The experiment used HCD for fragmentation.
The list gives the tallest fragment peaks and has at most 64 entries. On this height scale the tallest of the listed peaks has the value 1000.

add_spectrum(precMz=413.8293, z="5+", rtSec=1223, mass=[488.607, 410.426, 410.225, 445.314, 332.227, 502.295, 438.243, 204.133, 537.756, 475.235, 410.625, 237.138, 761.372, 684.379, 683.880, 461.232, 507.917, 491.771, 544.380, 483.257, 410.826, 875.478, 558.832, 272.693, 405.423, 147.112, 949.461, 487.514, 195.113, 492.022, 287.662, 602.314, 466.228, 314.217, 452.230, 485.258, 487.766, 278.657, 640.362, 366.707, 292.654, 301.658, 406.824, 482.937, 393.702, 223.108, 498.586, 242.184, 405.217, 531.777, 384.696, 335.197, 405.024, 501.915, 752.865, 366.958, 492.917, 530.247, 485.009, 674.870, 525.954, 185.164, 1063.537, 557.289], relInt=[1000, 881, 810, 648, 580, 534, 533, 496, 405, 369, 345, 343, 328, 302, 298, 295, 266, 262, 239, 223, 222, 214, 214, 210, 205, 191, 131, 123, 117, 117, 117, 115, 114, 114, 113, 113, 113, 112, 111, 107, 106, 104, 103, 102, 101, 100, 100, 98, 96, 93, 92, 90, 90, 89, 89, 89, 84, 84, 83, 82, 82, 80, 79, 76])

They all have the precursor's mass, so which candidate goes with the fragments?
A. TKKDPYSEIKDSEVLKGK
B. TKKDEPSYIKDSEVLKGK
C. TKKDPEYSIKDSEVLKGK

B, i.e. TKKDEPSYIKDSEVLKGK.

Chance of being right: 99%
Annotation: 147.112 y1 | 204.133 y2 | 237.138 b4^2 | 242.184 internal IK | 272.693 y5^2 | 292.654 b5-H2O^2 | 301.658 b5^2 | 314.217 y3-H2O | 332.227 y3 | 335.197 y9^3 | 384.696 b7-H2O^2 | 393.702 b7^2 | 410.225 precursor-H2O^5 | 410.426 precursor-NH3^5 | 410.625 precursor-NH3^5 M+1 | 410.826 precursor-NH3^5 M+2 | 438.243 y8^2 | 445.314 y4 | 466.228 b8-H2O^2 | 475.235 b8^2 | 488.607 y13^3 | 502.295 y9^2 | 507.917 b13^3 | 531.777 b9^2 | 544.380 y5 | 558.832 y10^2 | 602.314 b5 | 640.362 y11^2 | 674.870 y12-H2O^2 | 683.880 y12^2 | 684.379 y12^2 M+1 | 752.865 b13-NH3^2 | 761.372 b13^2 | 875.478 y8 | 949.461 b8